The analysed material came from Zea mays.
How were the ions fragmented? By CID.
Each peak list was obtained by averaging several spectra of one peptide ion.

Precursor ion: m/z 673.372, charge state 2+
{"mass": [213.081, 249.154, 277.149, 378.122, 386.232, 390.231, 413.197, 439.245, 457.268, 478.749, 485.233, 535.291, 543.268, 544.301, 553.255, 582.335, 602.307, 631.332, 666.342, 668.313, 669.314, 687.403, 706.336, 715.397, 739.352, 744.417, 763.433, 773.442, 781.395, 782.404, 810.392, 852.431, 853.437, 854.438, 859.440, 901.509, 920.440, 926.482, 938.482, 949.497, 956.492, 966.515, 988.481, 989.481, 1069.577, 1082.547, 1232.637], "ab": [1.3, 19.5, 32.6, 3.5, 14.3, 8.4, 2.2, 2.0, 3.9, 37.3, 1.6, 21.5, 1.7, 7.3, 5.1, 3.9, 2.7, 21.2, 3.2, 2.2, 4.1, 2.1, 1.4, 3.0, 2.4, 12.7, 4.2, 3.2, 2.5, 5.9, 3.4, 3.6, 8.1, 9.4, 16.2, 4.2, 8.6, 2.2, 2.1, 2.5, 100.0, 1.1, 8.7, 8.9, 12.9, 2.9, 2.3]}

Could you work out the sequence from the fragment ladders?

Neutral precursor mass: 1344.729 Da, from m/z 673.372 at charge 2+.

Reading from the C-terminal end, the y series starts at water plus a proton (19.018):
y(n) 386.232: +367.214 = an unresolved gap
y(n) 457.268: +71.036 = A
y(n) 544.301: +87.033 = S
y(n) 631.332: +87.031 = S
y(n) 744.417: +113.085 = L/I
y(n) 859.440: +115.023 = D
y(n) 956.492: +97.052 = P
y(n) 1069.577: +113.085 = L/I
y(n) 1232.637: +163.060 = Y
Mass difference, last y ion to MH+: 113.10 = L/I

b ions: N-terminus first, starting mass one proton (1.007):
b2 277.149: +276.142 = a gap (could be L/I + Y, in either order)
b3 390.231: +113.082 = L/I
b5 602.307: +212.076 = a gap (could be D + P, in either order)
b6 715.397: +113.090 = L/I

The steps fix LYLPDLSSA[367.214 Da], where a mass stands for residues that they leave open. Leu and Ile weigh the same, so both are written L.

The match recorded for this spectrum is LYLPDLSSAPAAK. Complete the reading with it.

PAAK weighs 367.222, for the gap of 367.214.
The whole peptide comes to 1344.729 Da, against 1344.729 measured.

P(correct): 99%
Peak assignments: 213.081: int PD | 249.154: a2 | 277.149: b2 | 386.232: y4 | 390.231: b3 | 413.197: int PDLS | 439.245: int LPDL | 457.268: y5 | 478.749: y10^2 | 535.291: y11^2 | 544.301: y6 | 602.307: b5 | 631.332: y7 | 687.403: a6 | 715.397: b6 | 744.417: y8 | 859.440: y9 | 938.482: y10-H2O | 956.492: y10 | 1069.577: y11 | 1232.637: y12